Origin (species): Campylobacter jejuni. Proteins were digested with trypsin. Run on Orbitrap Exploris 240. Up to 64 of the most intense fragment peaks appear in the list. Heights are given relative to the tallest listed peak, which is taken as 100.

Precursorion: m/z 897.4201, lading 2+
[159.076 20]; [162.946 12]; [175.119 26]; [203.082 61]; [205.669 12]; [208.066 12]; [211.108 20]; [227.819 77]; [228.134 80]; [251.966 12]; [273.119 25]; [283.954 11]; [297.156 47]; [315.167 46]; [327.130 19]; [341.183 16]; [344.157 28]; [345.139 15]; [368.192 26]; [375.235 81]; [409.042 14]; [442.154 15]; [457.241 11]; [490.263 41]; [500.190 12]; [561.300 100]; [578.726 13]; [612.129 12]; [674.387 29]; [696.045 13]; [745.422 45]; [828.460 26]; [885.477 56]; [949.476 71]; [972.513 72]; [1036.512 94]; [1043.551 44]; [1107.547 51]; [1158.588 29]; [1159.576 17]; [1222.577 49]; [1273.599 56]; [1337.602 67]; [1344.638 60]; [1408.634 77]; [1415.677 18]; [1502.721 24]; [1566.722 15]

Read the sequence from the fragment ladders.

In neutral form, the 2+ precursor at m/z 897.4201 has a mass of 1792.826 Da.

y series from the C-terminal end, starting value H2O + H+ (19.018):
y1 175.119: +156.101 = R
y3 375.235: +200.116 = a gap that may be L/I + S, or T + V (this step gives no order)
y4 490.263: +115.028 = D
y5 561.300: +71.037 = A
y6 674.387: +113.087 = L/I
y7 745.422: +71.035 = A
y9 949.476: +204.054 = a gap that may be C + T, or G + M(+15.99) (this step gives no order)
y10 1036.512: +87.036 = S
y11 1107.547: +71.035 = A
y12 1222.577: +115.030 = D
y13 1337.602: +115.025 = D
y14 1408.634: +71.032 = A
y16 1566.722: +158.088 = a gap that may be A + S, or G + T (this step gives no order)
MH+ - last y ion: 227.11 = a gap that may be L/I + N, or Q + V (this step gives no order)

Here is the b series, read from the N-terminus and starting from a proton (1.007):
b2 228.134: +227.127 = a gap that may be A + R, or L/I + N, or Q + V (this step gives no order)
b3 315.167: +87.033 = S
b5 457.241: +142.074 = a mass that would fit A + A

b 315.167 plus y 1408.634 differs from the neutral mass plus two protons by 71.04 = A

What the steps support is [227.127 Da]SAADDAS[204.054 Da]ALAD[200.116 Da]R; they leave the rest open. L = Leu or Ile.

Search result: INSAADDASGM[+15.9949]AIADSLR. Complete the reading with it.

227.127 = IN (calculated 227.127)
204.054 = GM[+15.9949] (calculated 204.057)
200.116 = SL (calculated 200.116)
Peptide mass: 1792.826 Da (calculated).

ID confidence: 99%
Assignments: 159.076 (int SA); 175.119 (y(1)); 211.108 (b(2)-NH3); 228.134 (b(2)); 273.119 (int NSA); 297.156 (b(3)-H2O); 315.167 (b(3)); 344.157 (int NSAA); 345.139 (int SAAD); 368.192 (b(4)-H2O); 375.235 (y(3)); 457.241 (b(5)); 490.263 (y(4)); 561.300 (y(5)); 674.387 (y(6)); 745.422 (y(7)); 828.460 (y(8)-CH4SO); 885.477 (y(9)-CH4SO); 949.476 (y(9)); 972.513 (y(10)-CH4SO); 1036.512 (y(10)); 1043.551 (y(11)-CH4SO); 1107.547 (y(11)); 1222.577 (y(12)); 1273.599 (y(13)-CH4SO); 1337.602 (y(13)); 1344.638 (y(14)-CH4SO); 1408.634 (y(14)); 1415.677 (y(15)-CH4SO); 1566.722 (y(16))